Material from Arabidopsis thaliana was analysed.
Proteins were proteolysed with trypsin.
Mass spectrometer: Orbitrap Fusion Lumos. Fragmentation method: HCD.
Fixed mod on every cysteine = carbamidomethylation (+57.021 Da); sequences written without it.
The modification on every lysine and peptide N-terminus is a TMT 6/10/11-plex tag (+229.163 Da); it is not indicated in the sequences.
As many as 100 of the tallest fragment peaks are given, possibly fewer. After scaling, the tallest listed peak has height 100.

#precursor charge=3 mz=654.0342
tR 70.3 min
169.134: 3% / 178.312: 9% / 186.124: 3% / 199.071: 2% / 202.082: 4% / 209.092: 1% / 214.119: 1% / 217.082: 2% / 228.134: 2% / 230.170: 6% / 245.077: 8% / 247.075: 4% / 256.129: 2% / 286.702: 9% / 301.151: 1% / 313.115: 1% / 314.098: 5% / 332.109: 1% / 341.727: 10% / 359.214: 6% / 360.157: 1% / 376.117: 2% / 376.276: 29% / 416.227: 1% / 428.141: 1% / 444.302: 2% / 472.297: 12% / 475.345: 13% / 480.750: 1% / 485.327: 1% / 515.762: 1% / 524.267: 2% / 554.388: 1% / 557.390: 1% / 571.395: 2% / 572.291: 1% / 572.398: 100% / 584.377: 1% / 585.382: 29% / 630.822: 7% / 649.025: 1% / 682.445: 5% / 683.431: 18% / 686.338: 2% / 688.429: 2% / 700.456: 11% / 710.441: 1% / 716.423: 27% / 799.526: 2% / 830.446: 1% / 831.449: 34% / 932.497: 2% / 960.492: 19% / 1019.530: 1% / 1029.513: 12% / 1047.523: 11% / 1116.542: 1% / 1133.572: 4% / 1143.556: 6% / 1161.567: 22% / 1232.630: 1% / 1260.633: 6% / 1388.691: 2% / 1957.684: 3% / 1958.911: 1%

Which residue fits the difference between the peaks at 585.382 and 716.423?
It works out to 131.041, which fits methionine (M) (residue mass 131.040).

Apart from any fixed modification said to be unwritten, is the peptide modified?
The answer is no.

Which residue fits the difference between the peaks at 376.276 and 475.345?
The observed gap, 99.069, agrees with the residue mass of valine (V), 99.068.

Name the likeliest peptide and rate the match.
EILMDESNVQPVK
Probability correct: 0.99
Close rivals: nothing close

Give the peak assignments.
y1 (376.276), y2 (475.345), y3 (572.398), y3++ (286.702), y4 (700.456), y5 (799.526), b1 (359.214), b2 (472.297), b3 (585.382), b4 (716.423), b5 (831.449), b6 (960.492), b7 (1047.523), b8 (1161.567), b9 (1260.633), b10 (1388.691), y3-H2O (554.388), y4-H2O (682.445), y4-NH3 (683.431), b7-H2O (1029.513), b8-H2O (1143.556), a2 (444.302), a3 (557.390), a4 (688.429), a6 (932.497), a7 (1019.530), a8 (1133.572), int(NV-CO) (186.124), int(ES-H2O) (199.071), int(SN) (202.082), int(NV) (214.119), int(ES) (217.082), int(VQ) (228.134), int(DE) (245.077), int(MD) (247.075), int(SNV) (301.151), int(DES-H2O) (314.098), int(DES) (332.109), int(LMD) (360.157), int(MDE) (376.117), whole tag (230.170)

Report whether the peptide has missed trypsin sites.
It has none.